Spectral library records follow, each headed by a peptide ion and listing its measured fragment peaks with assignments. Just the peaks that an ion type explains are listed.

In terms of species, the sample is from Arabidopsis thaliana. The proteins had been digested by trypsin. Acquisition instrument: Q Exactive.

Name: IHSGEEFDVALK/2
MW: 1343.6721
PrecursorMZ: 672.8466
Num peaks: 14
430.304 13 y(4)
545.336 4 y(5)
607.302 18 y(11)-H2O++
616.303 42 y(11)++
653.296 3 b(6)
663.839 16 precursor-H2O++
692.402 2 y(6)
915.387 16 b(8)
1007.506 20 y(9)
1014.459 5 b(9)
1067.479 4 b(10)-H2O
1076.522 6 y(10)-H2O
1085.490 17 b(10)
1094.540 100 y(10)
How sure: 0.99

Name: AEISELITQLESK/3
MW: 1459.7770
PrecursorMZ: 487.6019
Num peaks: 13
330.169 24 internal-EIS
363.194 13 y(3)
443.253 7 internal-ISEL
476.274 34 y(4)
512.239 23 b(5)-H2O
530.251 23 b(5)
587.307 16 y(5)-NH3
604.334 21 y(5)
625.321 9 b(6)-H2O
643.330 10 b(6)
687.367 6 y(6)-H2O
705.382 100 y(6)
818.467 18 y(7)
How sure: 0.99

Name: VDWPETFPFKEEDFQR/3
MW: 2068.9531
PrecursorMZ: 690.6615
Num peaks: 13
557.271 11 y(13)+++
565.276 3 y(4)
598.299 17 y(9)++
671.828 14 y(10)++
694.312 8 y(5)
722.357 12 y(11)++
786.878 7 y(12)++
823.358 16 y(6)
826.390 7 y(13)-H2O++
835.406 100 y(13)++
951.451 7 y(7)
1098.532 14 y(8)
1195.581 90 y(9)
How sure: 0.99

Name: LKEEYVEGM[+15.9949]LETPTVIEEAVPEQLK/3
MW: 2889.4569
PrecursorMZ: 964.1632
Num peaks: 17
614.353 100 y(5)
663.344 8 b(5)
669.328 6 b(11)++
713.421 18 y(6)
762.406 8 b(6)
784.455 29 y(7)
859.424 9 b(15)-H2O++
868.427 6 b(15)++
891.449 8 b(7)
913.502 27 y(8)
1042.539 57 y(9)
1095.505 9 b(9)
1155.639 49 y(10)
1254.709 13 y(11)
1337.618 29 b(11)
1438.681 44 b(12)
1452.799 48 y(13)
How sure: 0.99

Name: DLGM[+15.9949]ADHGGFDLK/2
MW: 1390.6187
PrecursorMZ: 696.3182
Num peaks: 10
550.267 46 y(11)-CH4SO++
582.267 57 y(11)++
636.340 33 y(6)
638.809 16 y(12)++
664.319 86 precursor-CH4SO++
773.399 55 y(7)
888.417 36 y(8)
959.458 43 y(9)
1132.441 100 b(11)
1163.525 50 y(11)
How sure: 0.99